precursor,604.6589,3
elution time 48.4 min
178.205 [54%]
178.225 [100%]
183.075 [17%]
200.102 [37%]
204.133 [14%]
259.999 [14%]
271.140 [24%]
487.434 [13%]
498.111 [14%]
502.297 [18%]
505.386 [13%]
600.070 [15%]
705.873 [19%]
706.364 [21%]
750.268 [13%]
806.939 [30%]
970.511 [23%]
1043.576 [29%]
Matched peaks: {"b2-17": 183.08, "b2": 200.10, "y2": 204.13, "b3": 271.14, "y5": 502.30, "y12-18(2+)": 705.87, "y12-17(2+)": 706.36, "y14(2+)": 806.94, "y9": 1043.58}
Potential peptides:
1. AQALQEQGELK(gg)VAQGK [90%]
Elemental formula: C76H130N24O27 | Theoretical neutral mass: 1810.9537 Da | Intensity explained: 45% | Bond coverage: 5 of 15 | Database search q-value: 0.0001 | Species: Homo sapiens | Neutral mass: 1810.955 Da | Order taken from the database: A1-Q2, L4-Q7, G8-K11, V12-Q14, G15-K16

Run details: The analysed material came from Homo sapiens. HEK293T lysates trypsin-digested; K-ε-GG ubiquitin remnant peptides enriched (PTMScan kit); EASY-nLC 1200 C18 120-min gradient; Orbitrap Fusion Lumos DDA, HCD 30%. The sample: strain: HEK293T; material: cells; genotype: mysterin RING finger mutant (H4014N) overexpression; extract: K-ε-GG ubiquitin remnant peptide enrichment. The peptides come from proteins digested with trypsin. Precursors were fragmented using HCD; instrument: Orbitrap Fusion Lumos.